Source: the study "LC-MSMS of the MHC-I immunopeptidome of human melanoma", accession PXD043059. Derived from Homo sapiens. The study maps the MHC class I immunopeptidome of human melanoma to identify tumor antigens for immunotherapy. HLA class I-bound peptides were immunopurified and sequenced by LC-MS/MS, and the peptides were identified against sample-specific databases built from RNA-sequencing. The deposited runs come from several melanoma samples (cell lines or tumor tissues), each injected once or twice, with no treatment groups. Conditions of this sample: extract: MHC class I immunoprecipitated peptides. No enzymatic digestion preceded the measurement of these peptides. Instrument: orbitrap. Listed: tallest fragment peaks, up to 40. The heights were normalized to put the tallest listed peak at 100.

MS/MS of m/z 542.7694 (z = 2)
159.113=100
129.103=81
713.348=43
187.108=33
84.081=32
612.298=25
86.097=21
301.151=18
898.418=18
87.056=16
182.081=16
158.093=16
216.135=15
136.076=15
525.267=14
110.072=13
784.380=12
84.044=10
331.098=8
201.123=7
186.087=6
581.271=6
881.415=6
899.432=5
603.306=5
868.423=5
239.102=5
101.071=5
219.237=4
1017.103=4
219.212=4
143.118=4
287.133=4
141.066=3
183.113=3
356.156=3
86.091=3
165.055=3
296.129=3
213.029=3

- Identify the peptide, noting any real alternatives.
  SVNATSKTGGY (prob. 99%)

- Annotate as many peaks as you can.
  Imm-K-NH3 at 84.081, Imm-N at 87.056, Imm-Y at 136.076, internal NA-CO at 158.093, a(2) at 159.113, y(1) at 182.081, internal NA at 186.087, b(2) at 187.108, internal SK at 216.135, y(2) at 239.102, internal NAT at 287.133, b(3) at 301.151, y(5) at 525.267, y(6) at 612.298, y(7) at 713.348, y(8) at 784.380, y(9) at 898.418

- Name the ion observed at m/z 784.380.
  m/z 784.380 represents y(8), namely the last 8 residues (ATSKTGGY), charge 1+.

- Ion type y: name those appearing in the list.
  y1, y2, y5, y6, y7, y8 and y9.

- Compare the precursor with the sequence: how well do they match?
  The theoretical value, m/z 542.7671, yields a relative error of +4.2 ppm.

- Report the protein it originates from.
  28S rRNA (cytosine(4447)-C(5))-methyltransferase (NOP2, P46087), residues 501 to 511.